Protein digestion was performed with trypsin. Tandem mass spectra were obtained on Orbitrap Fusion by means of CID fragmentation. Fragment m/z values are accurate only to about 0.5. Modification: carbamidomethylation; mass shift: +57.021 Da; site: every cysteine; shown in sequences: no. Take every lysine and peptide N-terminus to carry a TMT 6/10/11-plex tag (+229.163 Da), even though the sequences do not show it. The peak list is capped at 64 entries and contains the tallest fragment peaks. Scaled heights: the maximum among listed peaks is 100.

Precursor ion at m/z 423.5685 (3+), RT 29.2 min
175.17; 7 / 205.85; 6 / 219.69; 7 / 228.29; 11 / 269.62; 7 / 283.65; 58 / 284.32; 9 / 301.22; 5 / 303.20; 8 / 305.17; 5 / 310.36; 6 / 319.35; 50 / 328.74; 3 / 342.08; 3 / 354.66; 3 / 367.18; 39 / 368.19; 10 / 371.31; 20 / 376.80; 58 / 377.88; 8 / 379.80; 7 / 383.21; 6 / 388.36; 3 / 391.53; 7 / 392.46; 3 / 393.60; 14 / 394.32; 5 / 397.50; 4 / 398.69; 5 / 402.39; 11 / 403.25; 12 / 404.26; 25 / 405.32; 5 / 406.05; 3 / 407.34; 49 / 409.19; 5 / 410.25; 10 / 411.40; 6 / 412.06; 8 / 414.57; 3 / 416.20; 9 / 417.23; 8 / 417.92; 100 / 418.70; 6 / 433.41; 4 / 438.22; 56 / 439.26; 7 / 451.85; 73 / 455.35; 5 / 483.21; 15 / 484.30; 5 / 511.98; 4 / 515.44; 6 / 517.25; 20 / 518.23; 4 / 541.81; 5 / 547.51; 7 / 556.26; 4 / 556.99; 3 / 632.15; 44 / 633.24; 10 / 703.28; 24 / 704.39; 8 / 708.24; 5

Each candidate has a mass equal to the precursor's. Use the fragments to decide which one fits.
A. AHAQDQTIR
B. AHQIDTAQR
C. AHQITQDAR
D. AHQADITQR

The answer is D. Matched b and y ions per candidate: 11 for A, 11 for B, 10 for C and 16 for D.

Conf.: 99%
Fragment annotation: 303.20 (y2 +QR) | 404.26 (y3 +T) | 517.25 (y4 +I) | 632.15 (y5 +D) | 703.28 (y6 +A) | 416.20 (y7++ +Q) | 301.22 (b1 +A) | 438.22 (b2 +H) | 283.65 (b3++ +Q) | 319.35 (b4++ +A) | 376.80 (b5++ +D) | 410.25 (a2) | 405.32 (y3 13C) | 439.26 (b2 13C) | 518.23 (y4 13C) | 633.24 (y5 13C) | 704.39 (y6 13C)